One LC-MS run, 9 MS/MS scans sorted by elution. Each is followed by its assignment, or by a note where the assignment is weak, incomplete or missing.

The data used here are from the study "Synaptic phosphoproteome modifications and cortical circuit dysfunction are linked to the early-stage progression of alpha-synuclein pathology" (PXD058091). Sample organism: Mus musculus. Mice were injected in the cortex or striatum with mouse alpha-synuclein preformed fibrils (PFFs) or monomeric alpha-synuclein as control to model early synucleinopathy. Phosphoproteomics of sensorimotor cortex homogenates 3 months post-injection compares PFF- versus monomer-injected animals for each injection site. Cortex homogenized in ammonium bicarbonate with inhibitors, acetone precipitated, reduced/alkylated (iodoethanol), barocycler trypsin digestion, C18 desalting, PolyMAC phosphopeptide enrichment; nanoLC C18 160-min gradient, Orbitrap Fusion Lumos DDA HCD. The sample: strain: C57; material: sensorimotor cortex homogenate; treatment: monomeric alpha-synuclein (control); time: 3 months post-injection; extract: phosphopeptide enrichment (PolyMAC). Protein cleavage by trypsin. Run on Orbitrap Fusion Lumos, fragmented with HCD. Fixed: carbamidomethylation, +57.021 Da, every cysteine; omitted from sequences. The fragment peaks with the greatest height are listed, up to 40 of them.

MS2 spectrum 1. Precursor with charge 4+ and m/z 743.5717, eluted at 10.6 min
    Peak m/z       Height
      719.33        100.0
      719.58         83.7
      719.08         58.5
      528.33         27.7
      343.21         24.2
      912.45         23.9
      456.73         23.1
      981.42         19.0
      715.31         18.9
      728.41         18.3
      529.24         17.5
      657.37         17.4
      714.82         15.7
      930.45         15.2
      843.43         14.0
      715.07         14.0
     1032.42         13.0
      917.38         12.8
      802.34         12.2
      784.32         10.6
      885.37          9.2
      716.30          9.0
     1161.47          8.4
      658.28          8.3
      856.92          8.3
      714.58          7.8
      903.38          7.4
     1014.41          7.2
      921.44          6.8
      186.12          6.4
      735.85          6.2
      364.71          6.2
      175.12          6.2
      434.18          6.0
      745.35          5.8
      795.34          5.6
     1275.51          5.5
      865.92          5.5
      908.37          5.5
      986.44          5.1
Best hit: GERQGS(+79.97)SAGSSSSYGQHGSGSRQSLGHSR 0.30 or QQACS(+79.97)RRGTESCAAVGHPAAGSS(+79.97)PAAAR 0.05
Ions assigned (best match): y1+ at 175.12 | b11-H3PO4+ at 986.44 | precursor-H3PO4++++ at 719.08 | precursor-H3PO4++++ M+1 at 719.33 | precursor-H3PO4++++ M+2 at 719.58

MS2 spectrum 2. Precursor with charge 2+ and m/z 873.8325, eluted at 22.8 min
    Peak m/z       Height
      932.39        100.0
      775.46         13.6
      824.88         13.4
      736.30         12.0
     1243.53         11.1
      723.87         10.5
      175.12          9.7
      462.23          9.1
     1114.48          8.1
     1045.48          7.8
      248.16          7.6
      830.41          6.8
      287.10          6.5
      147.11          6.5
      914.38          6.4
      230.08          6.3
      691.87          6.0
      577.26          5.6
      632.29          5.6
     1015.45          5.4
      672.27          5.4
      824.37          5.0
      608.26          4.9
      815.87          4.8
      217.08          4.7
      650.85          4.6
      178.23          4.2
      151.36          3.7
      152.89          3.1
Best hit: ASSCES(+79.97)IPEEDSEAR 0.65 or AS(+79.97)SCESIPEEDSEAR 0.15 or ASS(+79.97)CESIPEEDSEAR 0.10
Same sequence; the site is what is uncertain.
Protein match: A-kinase anchor protein SPHKAP (Sphkap, Q6NSW3)
Ions assigned (best match): y1+ at 175.12 | y4+ at 462.23 | y5+ at 577.26 | y8+ at 932.39 | y9+ at 1045.48 | y8-H2O+ at 914.38 | y11-H3PO4+ at 1243.53 | internal SE at 217.08

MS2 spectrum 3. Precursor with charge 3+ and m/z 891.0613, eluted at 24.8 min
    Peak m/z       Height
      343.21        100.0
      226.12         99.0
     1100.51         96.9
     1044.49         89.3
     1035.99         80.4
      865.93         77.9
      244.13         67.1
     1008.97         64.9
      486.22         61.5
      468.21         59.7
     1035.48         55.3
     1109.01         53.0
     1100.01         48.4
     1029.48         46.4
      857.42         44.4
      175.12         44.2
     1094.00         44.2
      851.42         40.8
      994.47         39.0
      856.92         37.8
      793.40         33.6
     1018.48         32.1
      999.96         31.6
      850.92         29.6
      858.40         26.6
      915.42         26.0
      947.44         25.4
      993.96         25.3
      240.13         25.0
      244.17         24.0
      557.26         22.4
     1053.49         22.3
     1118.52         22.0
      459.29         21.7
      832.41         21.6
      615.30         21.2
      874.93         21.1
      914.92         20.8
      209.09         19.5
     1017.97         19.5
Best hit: (+42.01)-ADKEAGGGDAGPRETAPTSTYSS(+79.97)PAR 0.20 or (+42.01)-ADKEAGGGDAGPRETAPTS(+79.97)TYSSPAR 0.10 or (+42.01)-ADKEAGGGDAGPRET(+79.97)APTSTYSSPAR 0.10 or (+42.01)-ADKEAGGGDAGPRETAPT(+79.97)STYSSPAR 0.10
Same sequence; the site is what is uncertain.
Ions assigned (best match): y1+ at 175.12 | y3+ at 343.21 | y17++ at 914.92 | b4+ at 486.22 | b5+ at 557.26 | y17-H3PO4++ at 865.93 | y21-H3PO4++ at 1008.97 | y22-H3PO4++ at 1044.49 | y23-H3PO4++ at 1109.01 | b4-H2O+ at 468.21 | b20-H2O++ at 947.44 | precursor-H3PO4+++ at 858.40 | internal AGP at 226.12 | y17++ M+1 at 915.42

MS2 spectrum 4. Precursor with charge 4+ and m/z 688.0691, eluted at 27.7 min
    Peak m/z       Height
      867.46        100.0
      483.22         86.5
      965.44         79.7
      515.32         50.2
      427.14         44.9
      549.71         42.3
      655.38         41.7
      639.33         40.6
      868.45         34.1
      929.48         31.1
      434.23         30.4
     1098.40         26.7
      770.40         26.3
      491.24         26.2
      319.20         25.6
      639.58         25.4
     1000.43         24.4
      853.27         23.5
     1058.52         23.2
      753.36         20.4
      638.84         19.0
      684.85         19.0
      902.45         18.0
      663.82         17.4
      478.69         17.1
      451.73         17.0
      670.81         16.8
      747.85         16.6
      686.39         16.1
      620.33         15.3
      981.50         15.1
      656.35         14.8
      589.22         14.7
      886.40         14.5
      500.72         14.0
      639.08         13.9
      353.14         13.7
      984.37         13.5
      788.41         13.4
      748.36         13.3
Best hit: GSLS(+79.97)RHPSS(+79.97)QLAGPGVEGGEGTQKPR 0.20 or GS(+79.97)LSRHPSS(+79.97)QLAGPGVEGGEGTQKPR 0.20 or GSLS(+79.97)RHPS(+79.97)SQLAGPGVEGGEGTQKPR 0.20 or GS(+79.97)LSRHPS(+79.97)SQLAGPGVEGGEGTQKPR 0.20
Same sequence; the site is what is uncertain.
Protein match: Proline-rich transmembrane protein 2 (Prrt2, E9PUL5)
Ions assigned (best match): y6+ at 686.39 | y9+ at 929.48 | y10+ at 1058.52 | y14++ at 684.85 | b6-H3PO4+ at 620.33 | b13-H3PO4++ at 670.81 | b15-H3PO4++ at 747.85

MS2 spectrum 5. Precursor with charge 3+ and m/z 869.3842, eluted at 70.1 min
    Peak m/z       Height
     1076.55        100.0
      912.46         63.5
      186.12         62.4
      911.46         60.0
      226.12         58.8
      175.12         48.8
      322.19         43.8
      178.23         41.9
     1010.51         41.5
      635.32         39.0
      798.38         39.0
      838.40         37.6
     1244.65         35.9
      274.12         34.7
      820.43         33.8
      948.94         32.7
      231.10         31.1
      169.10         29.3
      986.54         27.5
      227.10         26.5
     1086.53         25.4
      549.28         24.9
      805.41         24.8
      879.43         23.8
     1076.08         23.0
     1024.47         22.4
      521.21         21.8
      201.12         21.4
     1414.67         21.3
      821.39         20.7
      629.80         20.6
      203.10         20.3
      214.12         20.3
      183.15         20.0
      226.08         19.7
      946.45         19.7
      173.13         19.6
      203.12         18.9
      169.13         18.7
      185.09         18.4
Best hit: NVTES(+79.97)SSFSGGDNPHVLYSPEFR 0.30 or NVTESS(+79.97)SFSGGDNPHVLYSPEFR 0.20 or NVTESSS(+79.97)FSGGDNPHVLYSPEFR 0.15 or NVTESSSFS(+79.97)GGDNPHVLYSPEFR 0.15
Same sequence; the site is what is uncertain.
Ions assigned (best match): y1+ at 175.12 | y2+ at 322.19 | y3++ at 226.12 | y5+ at 635.32 | y6+ at 798.38 | y7+ at 911.46 | y8+ at 1010.51 | y10+ at 1244.65 | b2+ at 214.12 | y17-NH3++ at 946.45 | a2+ at 186.12 | y7+ M+1 at 912.46

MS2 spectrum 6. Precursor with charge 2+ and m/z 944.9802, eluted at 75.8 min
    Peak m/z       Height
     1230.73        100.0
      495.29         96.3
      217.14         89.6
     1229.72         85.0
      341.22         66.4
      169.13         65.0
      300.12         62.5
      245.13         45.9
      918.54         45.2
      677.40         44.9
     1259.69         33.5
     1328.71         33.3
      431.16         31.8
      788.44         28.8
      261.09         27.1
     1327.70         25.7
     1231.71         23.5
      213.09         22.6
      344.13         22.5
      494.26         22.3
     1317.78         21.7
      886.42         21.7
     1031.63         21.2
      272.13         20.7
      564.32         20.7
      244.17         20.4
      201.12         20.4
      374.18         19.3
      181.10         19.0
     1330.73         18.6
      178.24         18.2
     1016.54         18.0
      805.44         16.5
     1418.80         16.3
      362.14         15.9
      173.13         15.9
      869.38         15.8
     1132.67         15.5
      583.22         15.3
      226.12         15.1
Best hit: IMETSPTLLQIS(+79.97)PGPPK 0.99
Modifications: phosphorylation on S12; Intensity explained: 59%; Bonds covered: 6 of 16; Protein match: Rab11 family-interacting protein 5 (Rab11fip5, Q8R361); Order taken from the database: I1-M2, T4-S5, P6-S12, P13-G14, P16-K17
Ions assigned: y2+ at 244.17 | y3+ at 341.22 | y5+ at 495.29 | y12+ at 1327.70 | b2+ at 245.13 | b3+ at 374.18 | y6-H3PO4+ at 564.32 | y7-H3PO4+ at 677.40 | y9-H3PO4+ at 918.54 | y10-H3PO4+ at 1031.63 | y11-H3PO4+ at 1132.67 | y12-H3PO4+ at 1229.72 | a2+ at 217.14 | internal ME at 261.09 | internal MET-H2O at 344.13 | internal MET at 362.14 | y12-H3PO4+ M+1 at 1230.73 | y12+ M+1 at 1328.71

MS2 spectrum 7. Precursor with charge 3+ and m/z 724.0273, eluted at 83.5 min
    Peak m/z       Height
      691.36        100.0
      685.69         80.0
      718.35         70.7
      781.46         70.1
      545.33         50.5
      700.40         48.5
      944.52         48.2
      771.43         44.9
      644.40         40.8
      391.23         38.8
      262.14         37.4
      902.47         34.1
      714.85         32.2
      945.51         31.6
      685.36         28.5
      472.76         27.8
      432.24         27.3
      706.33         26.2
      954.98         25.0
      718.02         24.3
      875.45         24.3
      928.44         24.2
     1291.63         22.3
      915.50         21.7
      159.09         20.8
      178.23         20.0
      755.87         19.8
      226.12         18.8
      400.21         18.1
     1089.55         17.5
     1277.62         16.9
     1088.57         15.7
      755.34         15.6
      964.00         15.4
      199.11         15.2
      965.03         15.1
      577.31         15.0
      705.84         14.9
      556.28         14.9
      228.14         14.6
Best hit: QRSLS(+79.97)TSGESLYHVLGLDK 0.25 or QRSLSTS(+79.97)GESLYHVLGLDK 0.20 or QRS(+79.97)LSTSGESLYHVLGLDK 0.20 or QRSLST(+79.97)SGESLYHVLGLDK 0.15
Same sequence; the site is what is uncertain.
Ions assigned (best match): y2+ at 262.14 | y4+ at 432.24 | y5+ at 545.33 | y6+ at 644.40 | y7+ at 781.46 | y7++ at 391.23 | y8+ at 944.52 | y8++ at 472.76 | b8-H3PO4++ at 400.21 | b9-H3PO4+ at 928.44 | b12-H3PO4+ at 1291.63 | b13-H3PO4++ at 714.85 | precursor-H3PO4+++ at 691.36 | precursor-H2O+++ at 718.02 | precursor-NH3+++ at 718.35

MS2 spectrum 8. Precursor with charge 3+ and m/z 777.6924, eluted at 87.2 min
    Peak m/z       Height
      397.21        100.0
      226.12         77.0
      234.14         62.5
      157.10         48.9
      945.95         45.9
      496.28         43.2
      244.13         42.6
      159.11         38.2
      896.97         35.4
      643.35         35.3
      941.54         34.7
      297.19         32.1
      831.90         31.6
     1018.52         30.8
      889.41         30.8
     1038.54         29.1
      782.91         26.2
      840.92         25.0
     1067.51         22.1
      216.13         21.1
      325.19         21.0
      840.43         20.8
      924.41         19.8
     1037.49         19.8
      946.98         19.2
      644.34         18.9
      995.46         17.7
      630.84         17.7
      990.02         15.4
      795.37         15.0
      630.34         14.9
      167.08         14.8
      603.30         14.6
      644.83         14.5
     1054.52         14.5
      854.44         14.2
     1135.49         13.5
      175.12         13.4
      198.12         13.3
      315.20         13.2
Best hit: VGSVLDSRVS(+79.97)VDS(+79.97)NLFVYSK 0.50 or VGSVLDS(+79.97)RVSVDS(+79.97)NLFVYSK 0.40 or VGSVLDS(+79.97)RVS(+79.97)VDSNLFVYSK 0.10
Same sequence; the site is what is uncertain.
Protein match: DmX-like protein 2 (Dmxl2, Q8BPN8)
Ions assigned (best match): y2+ at 234.14 | y3+ at 397.21 | y4+ at 496.28 | y5+ at 643.35 | b2+ at 157.10 | b3+ at 244.13 | y9-H3PO4+ at 1054.52 | y14-H3PO4++ at 831.90 | y15-H3PO4++ at 889.41 | y16-H3PO4++ at 945.95 | y19-H3PO4++ at 1067.51 | b3-H2O+ at 226.12 | b4-H2O+ at 325.19 | a3+ at 216.13

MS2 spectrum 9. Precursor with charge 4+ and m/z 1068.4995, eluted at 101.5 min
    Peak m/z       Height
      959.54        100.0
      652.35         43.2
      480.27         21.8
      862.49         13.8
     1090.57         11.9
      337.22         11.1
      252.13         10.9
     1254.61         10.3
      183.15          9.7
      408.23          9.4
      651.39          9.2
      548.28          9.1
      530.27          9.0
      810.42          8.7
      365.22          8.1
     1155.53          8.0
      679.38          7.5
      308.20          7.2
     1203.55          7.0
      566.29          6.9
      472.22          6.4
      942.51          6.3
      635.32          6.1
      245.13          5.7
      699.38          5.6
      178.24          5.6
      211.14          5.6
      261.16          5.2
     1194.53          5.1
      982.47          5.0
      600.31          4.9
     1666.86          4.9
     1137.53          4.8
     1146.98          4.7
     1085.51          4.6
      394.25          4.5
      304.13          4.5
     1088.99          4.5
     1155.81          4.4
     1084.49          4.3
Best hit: SQQQKPEEEAVSSSQS(+79.97)PTATEIPGPLGS(+79.97)GLMPPLPFFNK 0.15 or SQQQKPEEEAVSS(+79.97)SQS(+79.97)PTATEIPGPLGSGLMPPLPFFNK 0.10 or SQQQKPEEEAVSSS(+79.97)QS(+79.97)PTATEIPGPLGSGLMPPLPFFNK 0.10 or SQQQKPEEEAVS(+79.97)SSQS(+79.97)PTATEIPGPLGSGLMPPLPFFNK 0.10
Same sequence; the site is what is uncertain.
Ions assigned (best match): y2+ at 261.16 | y3+ at 408.23 | y5+ at 652.35 | y7+ at 862.49 | y8+ at 959.54 | y8++ at 480.27 | y9+ at 1090.57 | b4+ at 472.22 | b5+ at 600.31 | b9+ at 1084.49 | b10+ at 1155.53 | b11+ at 1254.61 | y5-NH3+ at 635.32 | y8-NH3+ at 942.51 | b10-H2O+ at 1137.53 | b21-NH3++ at 1146.98 | internal IP-CO at 183.15 | internal IP at 211.14 | internal PF at 245.13 | internal PGP at 252.13 | internal PPL at 308.20 | internal IPGP at 365.22 | internal PPLPFF at 699.38